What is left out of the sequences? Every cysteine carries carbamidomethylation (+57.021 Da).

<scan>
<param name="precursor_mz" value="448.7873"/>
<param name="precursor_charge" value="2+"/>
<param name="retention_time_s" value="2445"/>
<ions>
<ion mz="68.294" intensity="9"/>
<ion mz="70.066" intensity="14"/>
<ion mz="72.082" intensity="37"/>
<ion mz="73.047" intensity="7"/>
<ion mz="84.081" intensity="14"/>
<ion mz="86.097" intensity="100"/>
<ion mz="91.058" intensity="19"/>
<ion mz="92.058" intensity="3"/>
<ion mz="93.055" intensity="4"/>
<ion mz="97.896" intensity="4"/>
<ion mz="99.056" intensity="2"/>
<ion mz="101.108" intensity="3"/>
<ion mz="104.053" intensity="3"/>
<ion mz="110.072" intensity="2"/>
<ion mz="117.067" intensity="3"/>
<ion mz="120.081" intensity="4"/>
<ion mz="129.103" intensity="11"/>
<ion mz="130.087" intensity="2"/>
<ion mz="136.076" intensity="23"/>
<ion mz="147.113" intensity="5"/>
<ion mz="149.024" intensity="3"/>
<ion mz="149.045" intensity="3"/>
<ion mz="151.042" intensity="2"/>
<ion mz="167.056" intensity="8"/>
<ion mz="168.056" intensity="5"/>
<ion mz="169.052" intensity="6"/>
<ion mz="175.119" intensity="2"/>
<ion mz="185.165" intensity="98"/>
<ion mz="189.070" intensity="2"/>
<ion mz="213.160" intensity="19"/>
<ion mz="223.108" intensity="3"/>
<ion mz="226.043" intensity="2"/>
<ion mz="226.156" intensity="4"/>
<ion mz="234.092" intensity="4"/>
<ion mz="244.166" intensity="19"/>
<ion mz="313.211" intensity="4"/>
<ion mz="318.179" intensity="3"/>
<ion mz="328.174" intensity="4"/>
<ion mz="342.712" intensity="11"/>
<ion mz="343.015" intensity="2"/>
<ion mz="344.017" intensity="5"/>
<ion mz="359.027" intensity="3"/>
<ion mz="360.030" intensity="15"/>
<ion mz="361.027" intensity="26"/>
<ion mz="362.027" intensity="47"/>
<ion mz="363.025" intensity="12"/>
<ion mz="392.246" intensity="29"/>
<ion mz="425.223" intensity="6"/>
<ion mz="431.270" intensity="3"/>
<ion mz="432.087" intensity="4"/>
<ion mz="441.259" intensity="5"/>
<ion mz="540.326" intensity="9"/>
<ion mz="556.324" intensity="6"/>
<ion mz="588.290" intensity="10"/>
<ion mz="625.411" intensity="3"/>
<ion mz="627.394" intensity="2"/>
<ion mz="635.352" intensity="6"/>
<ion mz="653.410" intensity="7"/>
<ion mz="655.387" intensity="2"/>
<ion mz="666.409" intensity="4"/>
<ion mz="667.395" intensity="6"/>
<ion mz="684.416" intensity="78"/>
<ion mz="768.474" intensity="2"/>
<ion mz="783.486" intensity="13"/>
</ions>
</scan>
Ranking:
* LVGNRLPK (confidence 99%)
Theoretical neutral mass: 895.5603 Da | Precursor mass error: -0.3 ppm | Matched intensity: 63% | Bonds covered: 6 of 7 | Order not shown by the fragments: N4-R5
Ion assignments:
147.11,y1
244.17,y2
627.39,y5
684.42,y6
342.71,y6^2
783.49,y7
392.25,y7^2
213.16,b2
540.33,b5
653.41,b6
129.10,y1-H2O
130.09,y1-NH3
226.16,y2-H2O
667.40,y6-NH3
185.17,a2
625.41,a6
328.17,internal GNR
441.26,internal GNRL
70.07,P immonium
72.08,V immonium
84.08,K-NH3 immonium
86.10,L/I immonium
101.11,K immonium

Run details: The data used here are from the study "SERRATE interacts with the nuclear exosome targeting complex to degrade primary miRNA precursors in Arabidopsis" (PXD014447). organism=Arabidopsis thaliana. Cleavage enzyme: trypsin. The instrument was Q Exactive.